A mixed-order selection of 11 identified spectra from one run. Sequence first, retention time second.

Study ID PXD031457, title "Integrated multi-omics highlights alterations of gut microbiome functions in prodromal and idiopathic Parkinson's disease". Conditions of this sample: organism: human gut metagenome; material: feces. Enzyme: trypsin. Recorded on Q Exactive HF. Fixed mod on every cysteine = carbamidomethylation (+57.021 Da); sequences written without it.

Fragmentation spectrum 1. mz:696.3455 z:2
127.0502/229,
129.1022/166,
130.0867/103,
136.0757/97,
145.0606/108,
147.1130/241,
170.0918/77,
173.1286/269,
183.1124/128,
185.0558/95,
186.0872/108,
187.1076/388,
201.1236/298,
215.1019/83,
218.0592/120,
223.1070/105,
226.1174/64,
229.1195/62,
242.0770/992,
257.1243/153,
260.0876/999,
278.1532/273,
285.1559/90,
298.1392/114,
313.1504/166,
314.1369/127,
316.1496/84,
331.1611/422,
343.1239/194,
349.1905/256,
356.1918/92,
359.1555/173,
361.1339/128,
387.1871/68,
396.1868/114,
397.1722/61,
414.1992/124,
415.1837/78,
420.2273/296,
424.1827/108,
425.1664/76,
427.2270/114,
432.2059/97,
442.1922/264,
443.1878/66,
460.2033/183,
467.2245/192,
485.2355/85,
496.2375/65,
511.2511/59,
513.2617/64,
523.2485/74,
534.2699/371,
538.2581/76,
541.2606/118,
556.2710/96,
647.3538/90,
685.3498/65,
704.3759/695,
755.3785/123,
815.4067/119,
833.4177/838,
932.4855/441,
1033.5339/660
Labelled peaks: 147.11: y1, 278.15: y2, 349.19: y3, 420.23: y4, 534.27: y5, 647.35: y6, 704.38: y7, 833.42: y8, 932.49: y9, 1033.53: y10, 145.06: b2, 260.09: b3, 359.16: b4, 460.20: b5, 129.10: y1-H2O, 130.09: y1-NH3, 815.41: y8-H2O, 127.05: b2-H2O, 242.08: b3-H2O, 442.19: b5-H2O, 541.26: b6-H2O, 331.16: a4, 432.21: a5, 173.13: int(VT-CO), 183.11: int(VT-H2O), 186.09: int(NA), 187.11: int(DV-CO), 201.12: int(VT), 215.10: int(DV), 229.12: int(VE), 257.12: int(NAA), 285.16: int(GIN), 298.14: int(DVT-H2O), 316.15: int(DVT), 356.19: int(GINA), 387.19: int(TVEG), 414.20: int(EGIN)
Peptide call: GSDVTVEGINAAMK (confidence 99%)
Eluted at 66.6 min

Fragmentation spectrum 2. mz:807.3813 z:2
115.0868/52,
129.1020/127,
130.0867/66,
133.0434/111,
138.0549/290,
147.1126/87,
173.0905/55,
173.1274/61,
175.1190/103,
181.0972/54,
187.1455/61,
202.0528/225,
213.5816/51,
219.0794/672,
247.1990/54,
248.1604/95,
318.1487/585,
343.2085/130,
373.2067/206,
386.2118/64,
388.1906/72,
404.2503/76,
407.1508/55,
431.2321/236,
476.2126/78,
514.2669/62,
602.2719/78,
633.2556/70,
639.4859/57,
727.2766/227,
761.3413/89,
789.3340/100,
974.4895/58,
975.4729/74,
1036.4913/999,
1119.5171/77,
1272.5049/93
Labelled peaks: 147.11: y1, 248.16: y2, 404.25: y4, 1036.49: y10, 219.08: b2, 318.15: b3, 431.23: b4, 129.10: y1-H2O, 130.09: y1-NH3, 514.27: b5-CH4SO, 633.26: int(PGEGYE)
Peptide call: AM(ox)VLM(ox)PGEGYEGVTK (confidence 99%)
Eluted at 58.7 min

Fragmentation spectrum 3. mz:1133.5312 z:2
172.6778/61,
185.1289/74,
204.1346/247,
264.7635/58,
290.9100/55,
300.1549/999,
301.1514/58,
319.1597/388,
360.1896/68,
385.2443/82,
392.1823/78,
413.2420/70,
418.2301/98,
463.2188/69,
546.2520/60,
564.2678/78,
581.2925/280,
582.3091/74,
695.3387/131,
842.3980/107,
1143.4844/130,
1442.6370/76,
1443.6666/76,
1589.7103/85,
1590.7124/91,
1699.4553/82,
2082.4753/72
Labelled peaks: 204.13: y2, 319.16: y3, 418.23: y4, 581.29: y5, 695.34: y6, 842.40: y7, 1143.48: y10, 1442.64: y13, 1589.71: y14, 185.13: b2, 300.15: b3, 413.24: b4, 301.15: y3-H2O, 564.27: y5-NH3, 385.24: a4, 392.18: int(DLY), 463.22: int(ADLY), 1590.71: y14 iso1
Peptide call: LADLYTFGIEGEDFNYVDGK (confidence 99%)
Eluted at 111.5 min

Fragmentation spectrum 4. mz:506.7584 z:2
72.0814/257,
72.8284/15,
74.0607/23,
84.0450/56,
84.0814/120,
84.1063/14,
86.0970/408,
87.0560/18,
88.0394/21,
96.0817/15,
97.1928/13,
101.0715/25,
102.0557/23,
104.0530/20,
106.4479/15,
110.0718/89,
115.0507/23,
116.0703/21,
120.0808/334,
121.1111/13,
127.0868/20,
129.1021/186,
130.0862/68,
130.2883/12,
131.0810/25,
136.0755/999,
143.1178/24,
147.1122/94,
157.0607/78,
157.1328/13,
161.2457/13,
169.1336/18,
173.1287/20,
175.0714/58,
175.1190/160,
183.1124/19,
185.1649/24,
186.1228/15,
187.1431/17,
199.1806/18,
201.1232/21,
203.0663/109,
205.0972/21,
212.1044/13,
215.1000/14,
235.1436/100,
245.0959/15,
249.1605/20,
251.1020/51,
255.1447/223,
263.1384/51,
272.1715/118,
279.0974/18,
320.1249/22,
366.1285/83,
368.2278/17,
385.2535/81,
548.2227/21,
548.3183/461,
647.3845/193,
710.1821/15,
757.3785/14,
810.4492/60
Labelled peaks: 175.12: y1, 272.17: y2, 385.25: y3, 548.32: y4, 647.38: y5, 810.45: y6, 203.07: b2, 366.13: b3, 255.14: y2-NH3, 368.23: y3-NH3, 175.07: a2, 235.14: int(YV-CO), 251.10: int(DY-CO), 263.14: int(YV), 279.10: int(DY), 72.08: immonium V, 86.10: immonium L/I, 88.04: immonium D, 136.08: immonium Y
Peptide call: SDYVYLPR (confidence 99%)
Eluted at 61.6 min

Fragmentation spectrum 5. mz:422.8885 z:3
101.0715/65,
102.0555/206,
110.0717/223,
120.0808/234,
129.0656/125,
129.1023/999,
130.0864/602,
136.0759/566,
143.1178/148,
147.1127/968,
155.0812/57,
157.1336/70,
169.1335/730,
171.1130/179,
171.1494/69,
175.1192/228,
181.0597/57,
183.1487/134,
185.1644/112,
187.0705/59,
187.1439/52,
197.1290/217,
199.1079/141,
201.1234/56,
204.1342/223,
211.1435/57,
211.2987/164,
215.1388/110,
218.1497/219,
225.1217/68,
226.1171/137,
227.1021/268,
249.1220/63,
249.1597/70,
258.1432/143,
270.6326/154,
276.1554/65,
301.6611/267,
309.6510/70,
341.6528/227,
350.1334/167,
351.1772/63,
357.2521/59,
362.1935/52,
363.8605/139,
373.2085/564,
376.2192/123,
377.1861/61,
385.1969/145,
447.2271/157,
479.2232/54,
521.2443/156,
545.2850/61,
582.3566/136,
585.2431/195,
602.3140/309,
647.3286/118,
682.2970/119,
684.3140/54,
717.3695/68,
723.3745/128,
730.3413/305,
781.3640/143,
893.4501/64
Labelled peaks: 147.11: y1, 276.16: y2, 373.21: y3, 723.37: y6, 362.19: y6^2+, 479.22: y8^2+, 211.14: b2, 129.10: y1-H2O, 130.09: y1-NH3, 258.14: y2-H2O, 893.45: y8-CH4SO, 447.23: y8-CH4SO^2+, 183.15: a2, 351.18: int(HNV), 682.30: int(PVSM(ox)HN), 102.06: immonium E, 110.07: immonium H
Peptide call: IPVSM(ox)HNVPEK (confidence 99%)
Eluted at 31.3 min

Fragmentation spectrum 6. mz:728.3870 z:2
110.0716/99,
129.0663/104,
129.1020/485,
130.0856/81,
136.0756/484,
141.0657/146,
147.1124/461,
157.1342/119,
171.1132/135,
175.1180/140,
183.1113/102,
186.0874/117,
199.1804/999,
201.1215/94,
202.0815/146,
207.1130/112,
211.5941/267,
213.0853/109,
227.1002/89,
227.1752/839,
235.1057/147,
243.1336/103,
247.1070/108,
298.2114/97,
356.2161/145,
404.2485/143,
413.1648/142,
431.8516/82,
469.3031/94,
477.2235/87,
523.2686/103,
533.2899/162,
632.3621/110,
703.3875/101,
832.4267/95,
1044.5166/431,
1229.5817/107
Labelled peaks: 147.11: y1, 404.25: y4, 533.29: y5, 632.36: y6, 703.39: y7, 832.43: y8, 1044.52: y10, 1229.58: y12, 227.18: b2, 298.21: b3, 129.10: y1-H2O, 130.09: y1-NH3, 199.18: a2, 171.11: int(AV), 183.11: int(TV-H2O), 186.09: int(AN), 201.12: int(TV), 213.09: int(PD), 413.16: int(PDEA)
Peptide call: LLANPDEAVEGTVK (confidence 99%)
Eluted at 65.1 min

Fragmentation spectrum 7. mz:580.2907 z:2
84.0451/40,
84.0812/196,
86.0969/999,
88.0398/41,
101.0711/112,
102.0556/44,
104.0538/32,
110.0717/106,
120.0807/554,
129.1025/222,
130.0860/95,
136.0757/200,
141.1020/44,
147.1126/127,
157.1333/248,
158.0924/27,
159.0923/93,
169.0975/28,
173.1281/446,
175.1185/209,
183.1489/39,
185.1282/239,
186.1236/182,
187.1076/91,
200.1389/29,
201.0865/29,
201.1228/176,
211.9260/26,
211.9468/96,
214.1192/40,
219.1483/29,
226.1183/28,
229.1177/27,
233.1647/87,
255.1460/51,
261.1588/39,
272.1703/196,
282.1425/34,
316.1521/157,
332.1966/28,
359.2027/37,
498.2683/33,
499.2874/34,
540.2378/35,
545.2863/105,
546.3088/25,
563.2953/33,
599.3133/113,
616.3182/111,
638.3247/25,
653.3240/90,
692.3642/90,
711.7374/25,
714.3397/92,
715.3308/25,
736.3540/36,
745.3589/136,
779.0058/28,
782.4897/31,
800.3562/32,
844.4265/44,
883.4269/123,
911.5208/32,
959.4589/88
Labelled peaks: 175.12: y1, 272.17: y2, 359.20: y3, 545.29: y4, 616.32: y5, 745.36: y6, 844.43: y7, 959.46: y8, 201.12: b2, 316.15: b3, 158.09: y1-NH3, 255.15: y2-NH3, 173.13: a2, 201.09: int(EA), 229.12: int(LD), 84.05: immonium E-H2O, 86.10: immonium L/I, 88.04: immonium D, 102.06: immonium E, 159.09: immonium W
Peptide call: SLDVEAWSPR (confidence 99%)
Eluted at 74.2 min

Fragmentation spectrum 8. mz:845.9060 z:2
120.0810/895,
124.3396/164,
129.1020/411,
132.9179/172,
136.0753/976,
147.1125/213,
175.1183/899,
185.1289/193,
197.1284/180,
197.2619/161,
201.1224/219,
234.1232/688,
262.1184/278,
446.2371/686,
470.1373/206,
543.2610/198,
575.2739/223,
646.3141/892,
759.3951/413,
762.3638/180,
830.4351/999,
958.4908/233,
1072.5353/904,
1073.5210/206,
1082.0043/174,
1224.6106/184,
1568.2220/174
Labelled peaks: 175.12: y1, 446.24: y4, 575.27: y5, 646.31: y6, 759.40: y7, 830.44: y8, 958.49: y9, 1072.54: y10, 262.12: b2, 234.12: a2, 185.13: int(AL), 120.08: immonium F
Peptide call: NFDELNQALAEGVDR (confidence 99%)
Eluted at 90.1 min

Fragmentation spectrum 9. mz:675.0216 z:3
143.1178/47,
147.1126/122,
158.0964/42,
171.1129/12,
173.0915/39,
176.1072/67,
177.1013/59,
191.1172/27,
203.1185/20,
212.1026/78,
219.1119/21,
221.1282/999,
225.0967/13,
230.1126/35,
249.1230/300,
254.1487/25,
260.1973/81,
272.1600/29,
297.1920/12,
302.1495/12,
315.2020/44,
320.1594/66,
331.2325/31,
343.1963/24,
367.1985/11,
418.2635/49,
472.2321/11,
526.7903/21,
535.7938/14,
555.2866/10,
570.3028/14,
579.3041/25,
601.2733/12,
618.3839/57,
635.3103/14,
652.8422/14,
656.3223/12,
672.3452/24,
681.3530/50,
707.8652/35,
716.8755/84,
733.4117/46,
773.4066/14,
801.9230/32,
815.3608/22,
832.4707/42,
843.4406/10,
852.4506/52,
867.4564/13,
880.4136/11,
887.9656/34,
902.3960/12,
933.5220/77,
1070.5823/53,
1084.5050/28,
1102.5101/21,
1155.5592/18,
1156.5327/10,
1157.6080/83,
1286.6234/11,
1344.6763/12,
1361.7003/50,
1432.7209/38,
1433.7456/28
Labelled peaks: 147.11: y1, 260.20: y2, 331.23: y3, 418.26: y4, 618.38: y6, 733.41: y7, 832.47: y8, 933.52: y9, 1070.58: y10, 535.79: y10^2+, 1157.61: y11, 579.30: y11^2+, 652.84: y12^2+, 1361.70: y13, 681.35: y13^2+, 1432.72: y14, 716.88: y14^2+, 773.41: y15^2+, 801.92: y16^2+, 852.45: y17^2+, 887.97: y18^2+, 249.12: b2, 320.16: b3, 526.79: y10-H2O^2+, 570.30: y11-H2O^2+, 1344.68: y13-NH3, 672.35: y13-H2O^2+, 707.87: y14-H2O^2+, 843.44: y17-H2O^2+, 302.15: b3-H2O, 221.13: a2, 143.12: int(GI-CO), 171.11: int(GI), 173.09: int(AT), 191.12: int(FA-CO), 212.10: int(ATG-H2O), 219.11: int(FA), 225.10: int(SH), 230.11: int(ATG), 254.15: int(TGI-H2O), 272.16: int(TGI), 343.20: int(ATGI)
Peptide call: TFATGIAGFSHTVDSLSAIK (confidence 99%)
Eluted at 109.2 min

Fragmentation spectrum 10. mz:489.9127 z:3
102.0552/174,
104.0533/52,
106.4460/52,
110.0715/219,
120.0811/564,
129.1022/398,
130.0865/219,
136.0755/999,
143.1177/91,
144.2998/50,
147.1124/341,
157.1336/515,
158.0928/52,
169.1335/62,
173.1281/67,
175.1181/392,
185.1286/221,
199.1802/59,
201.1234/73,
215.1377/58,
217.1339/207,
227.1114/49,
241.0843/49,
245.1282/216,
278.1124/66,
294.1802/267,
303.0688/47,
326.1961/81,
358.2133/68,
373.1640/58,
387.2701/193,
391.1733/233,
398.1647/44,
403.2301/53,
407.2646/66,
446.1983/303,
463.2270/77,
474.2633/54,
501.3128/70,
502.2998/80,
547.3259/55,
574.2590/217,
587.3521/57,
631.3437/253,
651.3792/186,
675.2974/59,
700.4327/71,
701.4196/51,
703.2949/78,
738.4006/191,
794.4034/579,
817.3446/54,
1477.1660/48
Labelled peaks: 147.11: y1, 294.18: y2, 407.26: y3, 651.38: y5, 326.20: y5^2+, 446.20: b4, 574.26: b5, 703.29: b6, 817.34: b7, 129.10: y1-H2O, 130.09: y1-NH3, 227.11: b2-NH3, 358.21: int(PFI), 102.06: immonium E, 120.08: immonium F
Peptide call: SRSDQENPFIFK (confidence 99%)
Eluted at 68.2 min

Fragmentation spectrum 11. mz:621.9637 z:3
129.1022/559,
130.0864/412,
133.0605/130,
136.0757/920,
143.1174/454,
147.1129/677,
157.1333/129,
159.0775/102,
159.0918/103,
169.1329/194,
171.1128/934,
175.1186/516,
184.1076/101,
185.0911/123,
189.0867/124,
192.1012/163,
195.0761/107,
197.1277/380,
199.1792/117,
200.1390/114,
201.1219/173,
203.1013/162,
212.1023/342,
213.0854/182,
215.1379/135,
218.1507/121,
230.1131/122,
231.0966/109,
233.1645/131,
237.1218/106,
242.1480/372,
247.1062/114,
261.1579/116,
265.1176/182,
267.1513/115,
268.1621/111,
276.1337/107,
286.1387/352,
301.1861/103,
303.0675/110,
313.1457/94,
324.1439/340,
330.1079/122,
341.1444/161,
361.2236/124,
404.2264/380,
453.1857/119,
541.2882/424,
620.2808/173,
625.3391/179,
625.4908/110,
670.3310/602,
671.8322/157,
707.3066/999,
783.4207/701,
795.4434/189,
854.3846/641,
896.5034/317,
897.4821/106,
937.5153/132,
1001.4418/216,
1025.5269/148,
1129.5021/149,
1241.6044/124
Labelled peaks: 147.11: y1, 218.15: y2, 404.23: y3, 541.29: y4, 670.33: y5, 783.42: y6, 896.50: y7, 1025.53: y8, 1241.60: y10, 671.83: y11^2+, 230.11: b3, 129.10: y1-H2O, 130.09: y1-NH3, 200.14: y2-H2O, 201.12: y2-NH3, 212.10: b3-H2O, 341.14: b4-H2O, 453.19: int(EHW), 136.08: immonium Y, 159.09: immonium W
Peptide call: AGTEYTSEELIEHWAK (confidence 99%)
Eluted at 92.0 min